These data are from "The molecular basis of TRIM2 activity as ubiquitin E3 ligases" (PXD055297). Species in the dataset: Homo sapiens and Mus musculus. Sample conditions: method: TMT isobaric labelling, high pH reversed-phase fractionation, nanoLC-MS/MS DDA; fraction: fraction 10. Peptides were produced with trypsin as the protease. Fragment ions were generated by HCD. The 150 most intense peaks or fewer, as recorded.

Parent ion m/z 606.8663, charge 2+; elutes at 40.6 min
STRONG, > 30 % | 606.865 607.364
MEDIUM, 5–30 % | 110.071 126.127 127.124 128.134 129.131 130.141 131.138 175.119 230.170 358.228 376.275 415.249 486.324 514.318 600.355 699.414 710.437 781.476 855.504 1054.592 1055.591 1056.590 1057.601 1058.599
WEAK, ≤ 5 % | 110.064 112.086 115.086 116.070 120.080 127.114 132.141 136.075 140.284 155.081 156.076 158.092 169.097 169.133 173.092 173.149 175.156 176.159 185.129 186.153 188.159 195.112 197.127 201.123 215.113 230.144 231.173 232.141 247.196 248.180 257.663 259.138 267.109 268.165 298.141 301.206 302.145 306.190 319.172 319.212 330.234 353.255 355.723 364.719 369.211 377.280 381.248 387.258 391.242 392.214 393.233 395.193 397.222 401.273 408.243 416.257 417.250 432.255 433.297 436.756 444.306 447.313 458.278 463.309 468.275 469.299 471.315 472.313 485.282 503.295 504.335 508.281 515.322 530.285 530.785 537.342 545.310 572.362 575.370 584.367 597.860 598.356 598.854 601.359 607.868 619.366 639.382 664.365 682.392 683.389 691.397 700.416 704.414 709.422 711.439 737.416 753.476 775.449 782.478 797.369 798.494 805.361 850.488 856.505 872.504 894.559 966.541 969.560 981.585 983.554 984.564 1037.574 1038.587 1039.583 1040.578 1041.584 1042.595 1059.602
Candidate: [TMT6plex]-QGVPVALSGR - 99%
Mods: a TMT 6/10/11-plex tag on the N-terminus
Calculated monoisotopic mass: 1211.7189 Da
Mass error: -0.7 ppm
Share of listed intensity explained: 70%
Bond coverage: 8 of 9
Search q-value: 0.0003
Specificity: one end was not made by the enzyme
Annotated peaks:
- y1+ +R, 175.119
- y2+ +G, 232.141
- y3+ +S, 319.172
- y4+ +L, 432.255
- y5+ +A, 503.295
- y7+ +PV, 699.414
- y9+ +GV, 855.504
- b1+ +[TMT6plex]-Q, 358.228
- b2+ +G, 415.249
- b3+ +V, 514.318
- b5+ +PV, 710.437
- b6+ +A, 781.476
- b7+ +L, 894.559
- b8+ +S, 981.585
- y1-NH3+, 158.092
- y2-NH3+, 215.113
- y3-NH3+, 302.145
- y5-H2O+, 485.282
- y7-NH3+, 682.392
- a1+, 330.234
- a2+, 387.258
- a3+, 486.324
- p-H2O++, 597.860
- p-NH3++, 598.356
- p++, 606.865
- internal VP-CO, 169.133
- internal AL, 185.129
- internal VP, 197.127
- internal LS, 201.123
- internal PVA, 268.165
- internal PVAL, 381.248
- Imm-R-NH3, 112.086
- intact tag, 230.170
- tag reporter, 126.127
- tag reporter, 127.124
- tag reporter, 128.134
- tag reporter, 129.131
- tag reporter, 130.141
- tag reporter, 131.138
- tag reporter isotope, 132.141
- intact tag isotope, 231.173
- b3+ isotope, 515.322
- p-NH3++ isotope, 598.854
- p++ isotope, 607.364
- p++ 2nd isotope, 607.868
- y7-NH3+ isotope, 683.389
- y7+ isotope, 700.416
- b5+ isotope, 711.439
- b6+ isotope, 782.478
- y9+ isotope, 856.505